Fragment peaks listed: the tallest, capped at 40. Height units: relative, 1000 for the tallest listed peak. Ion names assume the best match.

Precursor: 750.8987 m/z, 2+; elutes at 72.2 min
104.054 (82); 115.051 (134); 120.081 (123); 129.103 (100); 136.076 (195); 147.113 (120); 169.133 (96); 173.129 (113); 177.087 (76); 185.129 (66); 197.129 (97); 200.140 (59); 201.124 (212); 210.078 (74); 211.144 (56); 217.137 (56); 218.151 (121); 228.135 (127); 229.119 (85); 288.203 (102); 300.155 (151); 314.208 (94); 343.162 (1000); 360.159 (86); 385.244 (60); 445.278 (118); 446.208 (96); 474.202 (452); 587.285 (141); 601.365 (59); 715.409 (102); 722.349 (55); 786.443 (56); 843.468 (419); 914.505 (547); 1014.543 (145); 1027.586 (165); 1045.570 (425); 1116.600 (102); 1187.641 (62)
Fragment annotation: 147.113: y1+ +K | 218.151: y2+ +A | 445.278: y4+ +QV | 601.365: y6+ +GV | 715.409: y7+ +N | 786.443: y8+ +A | 843.468: y9+ +G | 914.505: y10+ +A | 1027.586: y11+ +I | 115.051: b1+ +[Carbamyl]-A | 228.135: b2+ +L | 343.162: b3+ +D | 474.202: b4+ +M | 587.285: b5+ +I | 129.103: y1-H2O+ | 201.124: y2-NH3+ | 200.140: a2+ | 446.208: a4+ | 185.129: int. IA | 229.119: int. LD | 360.159: int. LDM | 104.054: imm(M)
Putative peptide: [Carbamyl]-ALDMIAGANGVQVAK
Reliability: high, 90%
Molecular formula: C63H109N19O21S
Calculated mass: 1499.7766 Da
Precursor error: +4.2 ppm
Share of listed intensity explained: 68%
Bond coverage: 12 of 14
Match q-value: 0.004
Order not shown by the fragments: G10-V11, Q12-V13

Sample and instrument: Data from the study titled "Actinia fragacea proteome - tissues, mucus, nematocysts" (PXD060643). The origin of the sample is Actinia fragacea. Conditions of this sample: extract: SDT buffer protein extract, trypsin digest. Proteolysis: trypsin. Instrument: Q Exactive HF; fragmentation: HCD.